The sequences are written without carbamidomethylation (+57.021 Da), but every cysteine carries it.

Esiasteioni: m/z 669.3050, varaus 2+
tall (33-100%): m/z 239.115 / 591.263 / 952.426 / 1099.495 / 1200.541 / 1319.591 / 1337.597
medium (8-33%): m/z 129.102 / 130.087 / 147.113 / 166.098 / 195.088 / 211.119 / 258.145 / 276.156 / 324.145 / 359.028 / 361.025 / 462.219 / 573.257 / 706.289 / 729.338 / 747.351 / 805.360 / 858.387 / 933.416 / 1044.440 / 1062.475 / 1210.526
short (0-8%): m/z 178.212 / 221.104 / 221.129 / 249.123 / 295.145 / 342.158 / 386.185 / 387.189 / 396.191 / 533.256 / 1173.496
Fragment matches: 129.102 y1-H2O; 130.087 y1-NH3; 147.113 y1; 211.119 a2; 221.104 b2-H2O; 221.129 TF-CO internal; 239.115 b2; 249.123 TF internal; 258.145 y2-H2O; 276.156 y2; 295.145 FF internal; 386.185 b3; 387.189 y3-H2O; 396.191 TFF internal; 462.219 y4; 533.256 b4; 573.257 y5-H2O; 591.263 y5; 706.289 y6; 729.338 b6-H2O; 747.351 b6; 805.360 y7; 858.387 b7-H2O; 933.416 b8; 952.426 y8; 1044.440 b9-H2O; 1099.495 y9; 1173.496 b10-H2O; 1200.541 y10; 1337.597 precursor
Rank 1: HTFFVDEGEEK
Certainty: 99%
Alternative assignments: none close
Precursor mass error: +1.4 ppm | Intensity explained: 75% | Bonds covered: 10 of 10

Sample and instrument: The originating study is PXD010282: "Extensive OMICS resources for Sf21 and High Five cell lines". Organisms in this study: Spodoptera frugiperda and Trichoplusia ni. The sample: strain: High Five; material: cells; extract: tryptic peptides, high pH reversed-phase prefractionated; method: MaxQuant Andromeda peak list, HCD FTMS. Digestion of the proteins employed trypsin. Peaks come from MaxQuant's processed lists, in which most multiply charged fragments are given as 1+.